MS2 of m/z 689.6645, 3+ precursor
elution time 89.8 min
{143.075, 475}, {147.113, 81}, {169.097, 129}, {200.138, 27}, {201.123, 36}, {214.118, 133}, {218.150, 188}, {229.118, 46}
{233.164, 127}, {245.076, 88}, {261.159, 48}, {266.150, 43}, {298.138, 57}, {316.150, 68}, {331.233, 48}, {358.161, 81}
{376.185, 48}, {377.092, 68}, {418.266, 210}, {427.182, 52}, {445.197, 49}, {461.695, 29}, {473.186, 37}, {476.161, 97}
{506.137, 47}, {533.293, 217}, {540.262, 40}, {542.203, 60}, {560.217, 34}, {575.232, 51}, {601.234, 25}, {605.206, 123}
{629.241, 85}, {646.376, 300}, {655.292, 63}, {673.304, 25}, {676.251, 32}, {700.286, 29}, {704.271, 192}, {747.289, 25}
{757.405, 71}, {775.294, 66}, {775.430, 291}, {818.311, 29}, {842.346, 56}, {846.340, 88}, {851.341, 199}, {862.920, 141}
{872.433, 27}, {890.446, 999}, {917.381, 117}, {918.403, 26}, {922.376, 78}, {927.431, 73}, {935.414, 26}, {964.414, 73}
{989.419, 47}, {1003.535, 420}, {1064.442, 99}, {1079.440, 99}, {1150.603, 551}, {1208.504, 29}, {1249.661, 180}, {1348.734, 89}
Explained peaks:
147.113 y1
218.150 y2
331.233 y3
418.266 y4
533.293 y5
646.376 y6
775.430 y7
890.446 y8
1003.535 y9
1150.603 y10
1249.661 y11
1348.734 y12
927.431 y14^2
214.118 b3
818.311 b6
917.381 b7
1064.442 b8
200.138 y2-H2O
201.123 y2-NH3
757.405 y7-H2O
872.433 y8-H2O
169.097 internal AP
229.118 internal LD
233.164 internal FL-CO
245.076 internal DE
261.159 internal FL
298.138 internal LDS-H2O
316.150 internal LDS
358.161 internal LDE
376.185 internal FLD
473.186 internal DELD
506.137 internal PC(+305.07)
605.206 internal PC(+305.07)V
704.271 internal PC(+305.07)VV
851.341 internal PC(+305.07)VVF
Proposed peptide: AAAPC(+305.07)VVFLDELDSIAK 0.85
PTMs: glutathionylation on C5; Elemental formula: C89H143N21O31S2

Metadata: Origin (species): Sordaria macrospora. Sample conditions: strain: R19027 (wild type); genotype: wild type; genome: PRJNA391581; material: mycelium; time: 7 days; medium: BMM liquid medium; method: trypsin digestion, pH 8. Protease used: trypsin.